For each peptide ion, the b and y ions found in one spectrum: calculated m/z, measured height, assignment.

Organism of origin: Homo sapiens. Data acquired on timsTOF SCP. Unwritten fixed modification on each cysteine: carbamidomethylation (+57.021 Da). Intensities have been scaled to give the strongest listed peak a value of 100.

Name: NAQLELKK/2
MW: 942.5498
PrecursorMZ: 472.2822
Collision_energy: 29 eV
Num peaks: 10
275.208 55 y2
314.146 31 b3
388.292 35 y3
427.230 39 b4
517.334 75 y4
556.273 53 b5
630.419 100 y5
669.357 24 b6
758.477 59 y6
829.514 61 y7

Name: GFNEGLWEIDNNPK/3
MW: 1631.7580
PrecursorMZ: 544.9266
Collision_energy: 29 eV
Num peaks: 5
472.251 15 y4
505.204 62 b5
587.278 100 y5
700.362 81 y6
829.405 34 y7

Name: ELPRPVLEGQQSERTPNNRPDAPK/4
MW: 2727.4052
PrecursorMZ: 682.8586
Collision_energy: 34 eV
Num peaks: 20
243.134 36 b2
244.166 22 y2
315.203 18 y3
346.708 62 b6++
467.771 35 b8++
496.282 39 b9++
496.288 13 b4
527.282 15 y5
633.339 38 y11++
683.383 9 y6
692.409 14 b6
697.860 21 y12++
741.376 19 y13++
805.406 100 y14++
805.493 10 b7
869.435 21 y15++
897.946 33 y16++
962.467 15 y17++
991.557 22 b9
1019.009 24 y18++

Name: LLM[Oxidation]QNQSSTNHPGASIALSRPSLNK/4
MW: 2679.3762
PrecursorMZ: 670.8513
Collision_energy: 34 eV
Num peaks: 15
261.156 96 y2
502.269 53 b4
616.312 38 b5
657.380 100 y13++
705.907 98 y14++
744.371 32 b6
774.436 42 y15++
801.458 50 y7
831.403 36 b7
831.458 70 y16++
848.410 60 b16++
914.542 32 y8
969.014 44 y19++
985.579 38 y9
1090.064 92 y21++

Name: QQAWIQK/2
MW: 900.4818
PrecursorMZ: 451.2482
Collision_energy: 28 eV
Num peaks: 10
257.124 26 b2
275.171 45 y2
328.162 52 b3
388.255 75 y3
514.241 24 b4
574.335 100 y4
627.325 22 b5
645.372 77 y5
755.383 15 b6
773.430 22 y6

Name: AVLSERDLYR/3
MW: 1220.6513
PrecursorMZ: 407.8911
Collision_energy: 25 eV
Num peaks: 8
338.182 14 y2
361.701 24 y5++
426.222 23 y6++
451.266 17 y3
469.738 20 y7++
526.280 100 y8++
566.293 15 y4
575.814 18 y9++

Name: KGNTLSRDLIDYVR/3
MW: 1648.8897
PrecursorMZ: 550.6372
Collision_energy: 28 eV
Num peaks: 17
401.214 28 b4
437.251 45 y3
514.298 21 b5
549.817 48 b10++
552.278 39 y4
568.807 63 y9++
601.330 51 b6
607.330 55 b11++
625.349 55 y10++
665.362 28 y5
675.872 22 y11++
688.862 41 b12++
732.894 39 y12++
738.396 28 b13++
761.405 100 y13++
778.446 39 y6
893.473 31 y7

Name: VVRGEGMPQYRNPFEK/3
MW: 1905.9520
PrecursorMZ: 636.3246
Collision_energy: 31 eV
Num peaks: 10
276.155 45 y2
423.224 56 y3
520.277 55 y4
541.309 47 b5
637.327 78 b11++
683.832 100 y11++
694.349 77 b12++
729.371 73 b7
816.409 94 b14++
880.930 44 b15++